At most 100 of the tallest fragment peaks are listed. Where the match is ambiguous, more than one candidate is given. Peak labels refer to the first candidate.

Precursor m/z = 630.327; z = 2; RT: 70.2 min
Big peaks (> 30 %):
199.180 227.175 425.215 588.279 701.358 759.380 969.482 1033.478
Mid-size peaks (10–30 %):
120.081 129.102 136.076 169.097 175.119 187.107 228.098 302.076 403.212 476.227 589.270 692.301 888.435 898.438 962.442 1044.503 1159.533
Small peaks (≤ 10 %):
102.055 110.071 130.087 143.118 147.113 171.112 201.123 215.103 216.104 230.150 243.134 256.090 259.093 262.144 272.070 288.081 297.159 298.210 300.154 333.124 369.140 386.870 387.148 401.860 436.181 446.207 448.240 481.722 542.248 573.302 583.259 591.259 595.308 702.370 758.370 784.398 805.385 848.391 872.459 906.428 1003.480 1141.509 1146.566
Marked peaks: y1 +R (175.119), y3 +SY (425.215), y4 +Y (588.279), y5 +L (701.358), y6 +M(ox) (848.391), y7 +N (962.442), y7 2+ (481.722), y8 +A (1033.478), y9 +L (1146.566), b2 +LL (227.175), b3 +A (298.210), y6-CH4SO (784.398), y7-CH4SO (898.438), y8-CH4SO (969.482), a2 (199.180), int ANM(ox) (333.124), int LANM(ox) (446.207), immonium Y (136.076)
Putative peptide: LLANM(ox)LYSYR, near certain
Mods: oxidation on M5 | Backbone bonds with an ion: 8 of 9 | Measured neutral mass: 1258.639 Da | Order not shown by the fragments: S8-Y9
Probably co-isolated: VDGDIYFSVDK/2 at m/z 629.30, with y1 (147.113), b2 (215.103), b4 (387.148), y4 (448.240), y5 (595.308), y6 (758.370)

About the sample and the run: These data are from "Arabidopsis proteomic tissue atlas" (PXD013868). Taxon: Arabidopsis thaliana. The sample: strain: Columbia-0; genotype: wild type. enzyme=trypsin. Instrument: Q Exactive HF; fragmentation: HCD.